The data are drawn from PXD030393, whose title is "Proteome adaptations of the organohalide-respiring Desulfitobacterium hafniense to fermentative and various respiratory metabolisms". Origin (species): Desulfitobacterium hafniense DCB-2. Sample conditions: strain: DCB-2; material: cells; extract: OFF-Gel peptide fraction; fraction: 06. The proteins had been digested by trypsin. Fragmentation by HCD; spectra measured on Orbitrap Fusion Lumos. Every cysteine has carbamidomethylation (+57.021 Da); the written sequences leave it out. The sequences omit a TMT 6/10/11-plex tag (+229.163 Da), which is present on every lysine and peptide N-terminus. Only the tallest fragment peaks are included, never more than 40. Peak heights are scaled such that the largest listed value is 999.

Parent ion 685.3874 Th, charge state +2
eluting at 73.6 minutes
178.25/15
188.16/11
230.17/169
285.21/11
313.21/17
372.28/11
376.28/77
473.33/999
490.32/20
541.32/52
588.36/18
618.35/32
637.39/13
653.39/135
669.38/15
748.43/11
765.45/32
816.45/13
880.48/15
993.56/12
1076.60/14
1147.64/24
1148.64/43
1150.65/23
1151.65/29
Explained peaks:
y1 +K 376.28
y2 +N 490.32
y3 +F 637.39
y4 +Q 765.45
y5 +D 880.48
y6 +L 993.56
y4-NH3 748.43
b3-CH4SO 541.32
b4-CH4SO 669.38
b5-CH4SO 816.45
precursor-CH4SO 2+ 653.39
intact tag 230.17
Sequences that fit:
* M(+15.99)LDQFNK [very likely, 90%]
PTMs: oxidation on M1
Molecular formula: C55[13C]8H102N12[15N]2O17S
Intensity explained: 31%
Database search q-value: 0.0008
From protein: Radical SAM domain protein (Dhaf_4178, B8FTU4)
Residues: 1-7
Organism: Desulfitobacterium hafniense